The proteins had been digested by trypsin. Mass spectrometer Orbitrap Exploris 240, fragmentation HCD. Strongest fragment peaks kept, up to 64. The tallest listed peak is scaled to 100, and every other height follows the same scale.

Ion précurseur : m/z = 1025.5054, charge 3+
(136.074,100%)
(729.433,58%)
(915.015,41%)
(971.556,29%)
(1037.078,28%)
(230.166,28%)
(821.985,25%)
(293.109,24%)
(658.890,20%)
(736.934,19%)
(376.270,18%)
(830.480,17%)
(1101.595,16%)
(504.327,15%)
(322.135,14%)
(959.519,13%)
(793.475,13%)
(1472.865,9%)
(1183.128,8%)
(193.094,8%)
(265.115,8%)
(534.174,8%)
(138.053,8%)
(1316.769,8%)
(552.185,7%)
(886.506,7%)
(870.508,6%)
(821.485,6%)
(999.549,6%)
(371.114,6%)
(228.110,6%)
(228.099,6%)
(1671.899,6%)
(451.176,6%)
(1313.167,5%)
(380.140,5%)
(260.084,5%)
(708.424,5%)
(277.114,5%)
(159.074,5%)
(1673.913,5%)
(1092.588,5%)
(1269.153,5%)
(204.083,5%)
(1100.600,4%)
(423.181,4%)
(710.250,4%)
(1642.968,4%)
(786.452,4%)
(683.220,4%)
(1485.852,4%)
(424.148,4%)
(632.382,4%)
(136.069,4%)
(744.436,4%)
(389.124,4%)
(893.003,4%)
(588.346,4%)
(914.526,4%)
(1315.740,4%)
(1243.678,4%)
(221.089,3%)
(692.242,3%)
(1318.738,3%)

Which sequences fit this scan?
TGYESGDYEMLGEGLGVK(+229.16)ETPQQK(+229.16), 99%

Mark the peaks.
mz,ion
376.270,y1
504.327,y2
632.382,y3
729.433,y4
830.480,y5
959.519,y6
1316.769,y7
658.890,y7++
708.424,y8++
1472.865,y9
736.934,y9++
793.475,y10++
1642.968,y11
821.985,y11++
886.506,y12++
915.015,y13++
971.556,y14++
1037.078,y15++
1101.595,y16++
1183.128,y17++
1269.153,y19++
159.074,b2
322.135,b3
451.176,b4
710.250,b7
1092.588,y16-H2O++
692.242,b7-H2O
423.181,a4
193.094,int(GY-CO)
221.089,int(GY)
260.084,int(SGD)
265.115,int(YE-CO)
293.109,int(YE)
380.140,int(YES)
389.124,int(ESGD)
424.148,int(YEM)
588.346,int(K(+229.16)ET)
136.074,imm. Y
230.166,cleaved tag

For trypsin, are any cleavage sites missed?
It contains 1, located after K18.

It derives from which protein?
Dynactin subunit 2 (Dctn2, Q99KJ8), residues 79 to 102.